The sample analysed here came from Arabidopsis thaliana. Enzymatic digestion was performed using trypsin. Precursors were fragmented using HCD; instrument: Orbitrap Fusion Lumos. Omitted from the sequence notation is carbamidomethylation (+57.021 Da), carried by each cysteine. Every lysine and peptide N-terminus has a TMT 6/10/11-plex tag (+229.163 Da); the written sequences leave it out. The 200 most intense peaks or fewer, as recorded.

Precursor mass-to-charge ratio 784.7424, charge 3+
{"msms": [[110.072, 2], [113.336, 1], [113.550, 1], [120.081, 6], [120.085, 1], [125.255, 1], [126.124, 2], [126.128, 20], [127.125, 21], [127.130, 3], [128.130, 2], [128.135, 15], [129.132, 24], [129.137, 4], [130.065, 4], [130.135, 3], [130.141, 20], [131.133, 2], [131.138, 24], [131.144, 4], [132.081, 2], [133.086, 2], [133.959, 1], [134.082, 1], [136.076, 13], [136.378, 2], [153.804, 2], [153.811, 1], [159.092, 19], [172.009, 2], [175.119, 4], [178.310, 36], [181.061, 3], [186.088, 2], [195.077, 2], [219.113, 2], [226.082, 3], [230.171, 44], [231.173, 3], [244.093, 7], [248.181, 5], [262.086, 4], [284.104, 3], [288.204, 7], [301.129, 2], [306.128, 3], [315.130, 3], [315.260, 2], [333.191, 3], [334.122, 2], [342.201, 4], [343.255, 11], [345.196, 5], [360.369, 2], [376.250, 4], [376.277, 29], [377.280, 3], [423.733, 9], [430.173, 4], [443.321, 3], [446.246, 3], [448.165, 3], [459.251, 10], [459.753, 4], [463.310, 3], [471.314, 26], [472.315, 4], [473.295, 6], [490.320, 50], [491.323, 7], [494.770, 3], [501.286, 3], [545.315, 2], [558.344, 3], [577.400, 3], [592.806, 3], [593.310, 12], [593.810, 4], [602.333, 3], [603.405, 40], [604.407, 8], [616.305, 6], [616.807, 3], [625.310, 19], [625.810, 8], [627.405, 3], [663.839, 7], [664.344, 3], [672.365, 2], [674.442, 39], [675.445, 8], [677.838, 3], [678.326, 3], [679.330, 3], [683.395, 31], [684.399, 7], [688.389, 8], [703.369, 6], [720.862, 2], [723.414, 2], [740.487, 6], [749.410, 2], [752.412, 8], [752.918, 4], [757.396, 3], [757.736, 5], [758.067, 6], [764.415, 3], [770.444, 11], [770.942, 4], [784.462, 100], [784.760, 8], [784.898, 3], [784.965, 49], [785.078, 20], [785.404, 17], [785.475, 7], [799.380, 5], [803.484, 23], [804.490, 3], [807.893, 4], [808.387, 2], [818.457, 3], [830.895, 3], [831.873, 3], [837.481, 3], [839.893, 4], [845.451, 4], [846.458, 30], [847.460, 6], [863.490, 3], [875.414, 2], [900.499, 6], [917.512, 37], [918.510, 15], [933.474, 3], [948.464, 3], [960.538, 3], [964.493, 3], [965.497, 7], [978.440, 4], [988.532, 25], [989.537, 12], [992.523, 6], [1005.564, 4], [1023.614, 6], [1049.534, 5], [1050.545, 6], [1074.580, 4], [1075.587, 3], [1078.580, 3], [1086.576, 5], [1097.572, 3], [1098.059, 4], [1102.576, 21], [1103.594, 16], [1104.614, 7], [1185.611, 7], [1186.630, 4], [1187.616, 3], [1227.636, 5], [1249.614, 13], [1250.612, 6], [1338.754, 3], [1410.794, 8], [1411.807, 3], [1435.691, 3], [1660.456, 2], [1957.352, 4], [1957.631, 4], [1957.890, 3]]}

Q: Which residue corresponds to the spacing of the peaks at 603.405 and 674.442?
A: Observed difference: 71.037. Matching residue: alanine (A). Residue mass: 71.037.

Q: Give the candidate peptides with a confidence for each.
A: IQPDYAANM(+15.99)WNEALNK
Match confidence: very strong

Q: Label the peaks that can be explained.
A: reporter (126.124) | reporter (126.128) | reporter (127.125) | reporter (127.130) | reporter (128.130) | reporter (128.135) | reporter (129.132) | reporter (129.137) | reporter (130.135) | reporter (130.141) | reporter (131.133) | reporter (131.138) | reporter (131.144) | Y immonium (136.076) | W immonium (159.092) | int(AN) (186.088) | int(NE-H2O) (226.082) | cleaved tag (230.171) | cleaved tag iso1 (231.173) | int(NE) (244.093) | int(NM(+15.99)) (262.086) | int(WN) (301.129) | int(M(+15.99)W-CO) (306.128) | int(NEA) (315.130) | a1 (315.260) | int(M(+15.99)W) (334.122) | b1 (343.255) | y1 (376.277) | y1 iso1 (377.280) | int(WNE) (430.173) | a2 (443.321) | int(NM(+15.99)W) (448.165) | b2 (471.314) | b2 iso1 (472.315) | y2-NH3 (473.295) | y2 (490.320) | y2 iso1 (491.323) | y3 (603.405) | y3 iso1 (604.407) | y4 (674.442) | y4 iso1 (675.445) | b4 (683.395) | b4 iso1 (684.399) | y5 (803.484) | y5 iso1 (804.490) | b5 (846.458) | b5 iso1 (847.460) | y6-NH3 (900.499) | a7 (960.538) | b7 (988.532) | b7 iso1 (989.537) | a8 (1074.580) | a8 iso1 (1075.587) | y7-NH3 (1086.576) | b8 (1102.576) | b9-CH4SO (1185.611) | b9 (1249.614) | b9 iso1 (1250.612) | b10 (1435.691)

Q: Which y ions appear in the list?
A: y1, y2, y3, y4 and y5.

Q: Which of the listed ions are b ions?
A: b1, b2, b4, b5, b7, b8, b9 and b10.

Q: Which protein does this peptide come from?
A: Inositol-1,4,5-trisphosphate 5-phosphatase (At4g27020, A0A178V3G5), residues 365 to 380 (shared; other genes: 3).

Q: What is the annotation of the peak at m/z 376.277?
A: m/z 376.277 is due to y1, that is, the last residue (K), charge 1+.